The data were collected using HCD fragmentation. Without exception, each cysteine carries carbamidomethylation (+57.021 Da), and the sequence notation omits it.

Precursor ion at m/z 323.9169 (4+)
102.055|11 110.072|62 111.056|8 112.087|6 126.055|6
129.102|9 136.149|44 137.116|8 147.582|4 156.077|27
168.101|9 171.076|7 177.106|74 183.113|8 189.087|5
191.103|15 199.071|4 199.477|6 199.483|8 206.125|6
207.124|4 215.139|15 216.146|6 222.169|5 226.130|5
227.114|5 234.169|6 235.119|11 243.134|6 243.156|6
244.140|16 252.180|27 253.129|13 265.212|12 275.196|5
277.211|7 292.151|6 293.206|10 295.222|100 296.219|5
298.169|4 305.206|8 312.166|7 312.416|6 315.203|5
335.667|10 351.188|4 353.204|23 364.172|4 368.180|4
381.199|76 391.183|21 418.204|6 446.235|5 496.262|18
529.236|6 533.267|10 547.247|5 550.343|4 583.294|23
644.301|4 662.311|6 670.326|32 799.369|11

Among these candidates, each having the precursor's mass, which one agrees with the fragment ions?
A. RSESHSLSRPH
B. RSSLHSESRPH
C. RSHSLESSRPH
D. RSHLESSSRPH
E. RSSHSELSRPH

The answer is RSHLESSSRPH, option D. Totals of matched b and y ions: 4 for A, 4 for B, 8 for C, 12 for D and 4 for E.

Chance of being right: 99%
Peak labels:
  102.055 imm. E
  110.072 imm. H
  112.087 imm. R-NH3
  156.077 y(1)
  191.103 b(3)++
  215.139 internal LE-CO
  216.146 a(2)
  226.130 b(2)-H2O
  227.114 b(2)-NH3
  235.119 y(2)-H2O
  243.134 internal LE
  244.140 b(2)
  253.129 y(2)
  292.151 y(5)++
  312.166 b(5)++
  335.667 y(6)++
  353.204 a(3)
  364.172 b(3)-NH3
  381.199 b(3)
  391.183 y(7)-H2O++
  418.204 internal SSSR
  496.262 y(4)
  583.294 y(5)
  670.326 y(6)
  799.369 y(7)